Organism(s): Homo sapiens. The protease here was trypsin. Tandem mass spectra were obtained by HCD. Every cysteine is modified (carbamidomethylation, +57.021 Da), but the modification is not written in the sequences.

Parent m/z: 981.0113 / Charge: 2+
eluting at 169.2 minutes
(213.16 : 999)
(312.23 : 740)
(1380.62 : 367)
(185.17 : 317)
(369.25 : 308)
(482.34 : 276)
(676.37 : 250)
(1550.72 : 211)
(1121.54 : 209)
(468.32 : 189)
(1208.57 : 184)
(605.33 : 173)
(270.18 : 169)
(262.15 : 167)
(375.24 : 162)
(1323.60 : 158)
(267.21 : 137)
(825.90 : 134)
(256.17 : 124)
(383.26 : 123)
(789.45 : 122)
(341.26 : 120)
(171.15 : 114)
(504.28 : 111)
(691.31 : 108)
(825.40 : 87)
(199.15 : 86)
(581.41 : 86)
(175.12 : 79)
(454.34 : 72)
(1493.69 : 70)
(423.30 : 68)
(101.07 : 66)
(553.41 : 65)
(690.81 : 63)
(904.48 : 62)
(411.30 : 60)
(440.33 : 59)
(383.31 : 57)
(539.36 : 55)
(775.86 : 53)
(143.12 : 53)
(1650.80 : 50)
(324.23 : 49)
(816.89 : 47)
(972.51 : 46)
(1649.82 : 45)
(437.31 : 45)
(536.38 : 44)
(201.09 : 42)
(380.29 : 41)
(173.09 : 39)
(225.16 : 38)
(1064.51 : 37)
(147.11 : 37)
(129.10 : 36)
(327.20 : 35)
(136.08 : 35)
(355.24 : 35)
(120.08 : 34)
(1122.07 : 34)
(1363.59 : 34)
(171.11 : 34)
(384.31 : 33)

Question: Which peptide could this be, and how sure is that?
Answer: VLVVGLGN[Deamidated]SGCDIATELSR
Estimated confidence: secure

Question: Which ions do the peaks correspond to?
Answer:
213.16,b2
312.23,b3
1380.62,y13
185.17,a2
369.25,int LVVG
676.37,y6
1550.72,y15
1121.54,y10
468.32,b5
1208.57,y11
605.33,y5
270.18,int VGL
262.15,y2
375.24,y3
1323.60,y12
825.90,y16²⁺ 13C
256.17,int VVG
789.45,y7
171.15,int VV-CO
504.28,y4
825.40,y16²⁺
199.15,int VV
581.41,b6
175.12,y1
1493.69,y14
553.41,a6
690.81,y13²⁺
904.48,y8
411.30,b4
775.86,y15²⁺
143.12,int GL-CO
816.89,y16-NH3²⁺
173.09,int AT
1064.51,y9
327.20,int VGLG
1363.59,y13-NH3
171.11,int GL

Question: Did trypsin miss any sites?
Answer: None present.

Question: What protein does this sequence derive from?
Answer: Flavin-containing monooxygenase 3 (FMO3, P31513), residues 187 to 205.

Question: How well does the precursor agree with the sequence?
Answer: Calculation gives m/z 981.0040, hence an error of +7.4 ppm.

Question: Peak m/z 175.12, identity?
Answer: m/z: 175.12 | Ion: y1 | Description: the last residue (R), charge 1+